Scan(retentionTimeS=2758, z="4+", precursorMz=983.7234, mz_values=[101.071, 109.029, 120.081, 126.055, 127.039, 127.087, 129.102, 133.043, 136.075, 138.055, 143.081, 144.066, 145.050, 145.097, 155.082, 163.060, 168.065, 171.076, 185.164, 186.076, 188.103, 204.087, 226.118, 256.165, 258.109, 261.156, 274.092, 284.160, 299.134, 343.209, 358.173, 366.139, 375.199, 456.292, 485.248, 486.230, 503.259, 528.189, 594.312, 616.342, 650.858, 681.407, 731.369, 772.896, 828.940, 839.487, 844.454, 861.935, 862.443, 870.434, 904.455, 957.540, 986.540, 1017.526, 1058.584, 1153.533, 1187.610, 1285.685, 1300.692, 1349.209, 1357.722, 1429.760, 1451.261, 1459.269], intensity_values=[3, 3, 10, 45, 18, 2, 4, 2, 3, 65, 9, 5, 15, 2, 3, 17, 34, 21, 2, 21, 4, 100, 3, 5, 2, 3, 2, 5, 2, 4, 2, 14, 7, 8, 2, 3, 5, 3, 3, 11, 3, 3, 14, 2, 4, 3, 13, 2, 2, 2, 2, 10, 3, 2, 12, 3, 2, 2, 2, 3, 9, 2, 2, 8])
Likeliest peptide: VSRIPQGTFSNLEN(+1216.42)LTLLDLQNNK at M+1 (probable, 90%)
Monoisotopic mass: 3929.8628 Da
Matched intensity: 70%
Bonds covered: 16 of 23
Species: Homo sapiens
Observed mass: 3930.864 Da (M+1 peak)
Order not shown by the fragments: V1-R3, P5-Q6, G7-T8, S10-N11, N14-L15, N23-K24
Peak assignments: 261.156: y2 | 375.199: y3 | 188.103: y3++ | 503.259: y4 | 616.342: y5 | 731.369: y6 | 844.454: y7 | 957.540: y8 | 1058.584: y9 | 1017.526: y18++ | 343.209: b3 | 456.292: b4 | 681.407: b6 | 839.487: b8 | 986.540: b9 | 1187.610: b11 | 594.312: b11++ | 1300.692: b12 | 650.858: b12++ | 1429.760: b13 | 828.940: b15++ | 129.102: y1-H2O | 358.173: y3-NH3 | 485.248: y4-H2O | 486.230: y4-NH3 | 138.055: HexNAc fragment oxonium | 144.066: HexNAc fragment oxonium | 168.065: HexNAc-2H2O oxonium | 186.076: HexNAc-H2O oxonium | 204.087: HexNAc oxonium | 366.139: HexHexNAc oxonium | 528.189: Hex2HexNAc oxonium | 861.935: Y4++++ | 1357.722: Y0++ | 1459.269: Y1++ | 226.118: internal PQ | 101.071: imm(Q) | 120.081: imm(F)

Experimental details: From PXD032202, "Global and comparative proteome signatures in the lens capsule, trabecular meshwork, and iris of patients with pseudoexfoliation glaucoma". Source species: Homo sapiens. Sample conditions: clinical group: pseudoexfoliation glaucoma. Digestion enzyme: trypsin. The fragmentation method was HCD, and the measurements were made on Q Exactive.